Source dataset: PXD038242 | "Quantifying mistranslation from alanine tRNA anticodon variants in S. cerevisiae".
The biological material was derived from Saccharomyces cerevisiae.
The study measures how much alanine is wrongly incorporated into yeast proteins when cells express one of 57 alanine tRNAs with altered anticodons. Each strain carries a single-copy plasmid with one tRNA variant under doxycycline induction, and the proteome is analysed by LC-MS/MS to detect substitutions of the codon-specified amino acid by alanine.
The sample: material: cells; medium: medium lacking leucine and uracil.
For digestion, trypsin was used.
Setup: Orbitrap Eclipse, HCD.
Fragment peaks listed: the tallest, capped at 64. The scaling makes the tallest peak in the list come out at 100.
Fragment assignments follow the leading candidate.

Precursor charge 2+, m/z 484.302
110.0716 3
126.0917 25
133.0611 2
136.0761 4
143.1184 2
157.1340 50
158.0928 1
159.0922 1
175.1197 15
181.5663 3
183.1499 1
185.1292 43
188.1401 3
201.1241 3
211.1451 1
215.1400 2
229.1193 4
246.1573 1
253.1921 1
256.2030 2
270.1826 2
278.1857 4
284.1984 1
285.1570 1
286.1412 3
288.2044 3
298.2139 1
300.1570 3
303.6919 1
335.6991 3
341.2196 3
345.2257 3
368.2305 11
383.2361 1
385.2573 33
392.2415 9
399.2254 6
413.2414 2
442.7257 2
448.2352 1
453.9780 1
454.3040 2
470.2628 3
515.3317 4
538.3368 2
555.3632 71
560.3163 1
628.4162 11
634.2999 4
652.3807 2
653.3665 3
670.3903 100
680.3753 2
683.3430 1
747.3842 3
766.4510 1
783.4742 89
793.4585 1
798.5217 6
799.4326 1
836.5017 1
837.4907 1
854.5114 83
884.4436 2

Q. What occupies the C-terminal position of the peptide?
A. It is arginine (R).

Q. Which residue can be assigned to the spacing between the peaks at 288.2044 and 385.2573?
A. Observed difference: 97.0529. Matching residue: proline (P). Residue mass: 97.0528.

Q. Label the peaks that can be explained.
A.
y5+: 670.3903
y6+: 783.4742
y7+: 854.5114
y4+: 555.3632
a2+: 157.1340
b2+: 185.1292
y3+: 385.2573
immonium K(ac)-NH3: 126.0917
y1+: 175.1197
y3-NH3+: 368.2305
y6++: 392.2415
IDK[Acetyl] internal: 399.2254
ID internal: 229.1193
y4++: 278.1857
DK[Acetyl] internal: 286.1412
AID internal: 300.1570
y5++: 335.6991
y2+: 288.2044
y5-NH3+: 653.3665
AIDK[Acetyl] internal: 470.2628
ID-CO internal: 201.1241
y4-NH3+: 538.3368
y5-H2O+: 652.3807
immonium K(ac): 143.1184
b4+: 413.2414
PI-CO internal: 183.1499
y6-NH3+: 766.4510
y1-NH3+: 158.0928
y7-NH3+: 837.4907
y6-H2O++: 383.2361
y7-H2O+: 836.5017
PI internal: 211.1451
b3+: 298.2139

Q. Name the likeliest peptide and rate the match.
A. IAIDK[Acetyl]PIR (very high, 99%)

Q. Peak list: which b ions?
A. b2, b3 and b4.

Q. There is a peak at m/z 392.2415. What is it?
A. The peak at m/z 392.2415 belongs to y6++, i.e. the last 6 residues (IDKPIR), charge 2+.

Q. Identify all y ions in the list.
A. y1, y2, y3, y4, y5, y6 and y7.

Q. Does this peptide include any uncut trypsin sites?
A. No site was missed.